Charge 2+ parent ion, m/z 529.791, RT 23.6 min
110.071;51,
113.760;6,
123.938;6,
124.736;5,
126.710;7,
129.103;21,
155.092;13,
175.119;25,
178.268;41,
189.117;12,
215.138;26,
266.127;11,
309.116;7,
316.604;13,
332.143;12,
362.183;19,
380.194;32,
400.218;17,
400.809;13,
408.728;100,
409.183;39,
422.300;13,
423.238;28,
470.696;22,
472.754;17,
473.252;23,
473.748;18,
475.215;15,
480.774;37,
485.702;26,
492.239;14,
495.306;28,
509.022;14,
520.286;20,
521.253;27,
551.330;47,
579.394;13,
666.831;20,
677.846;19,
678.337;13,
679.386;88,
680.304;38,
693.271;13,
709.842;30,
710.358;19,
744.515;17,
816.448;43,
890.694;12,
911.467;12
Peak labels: 175.119: y1+ +R; 423.238: y3+ +TF; 551.330: y4+ +K; 679.386: y5+ +Q; 816.448: y6+ +H; 408.728: y6++; 473.252: y7++ +E; 380.194: b3+ +LEH; 400.218: y6-NH3++; 362.183: b3-H2O+; 215.138: a2+; 266.127: internal HQ; 110.071: imm H
Sequence: LEHQKTFR (near certain)
Share of listed intensity explained: 44%
Bond coverage: 6 of 7
Residues the ladder does not order: T6-F7

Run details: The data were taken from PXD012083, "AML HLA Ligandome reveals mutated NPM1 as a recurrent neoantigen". The sample material stems from Homo sapiens. Sample details: clinical group: acute myeloid leukemia; extract: HLA-bound peptides (immunoprecipitation). The analysis was done without digesting the sample with a protease. Tandem mass spectra were obtained by HCD.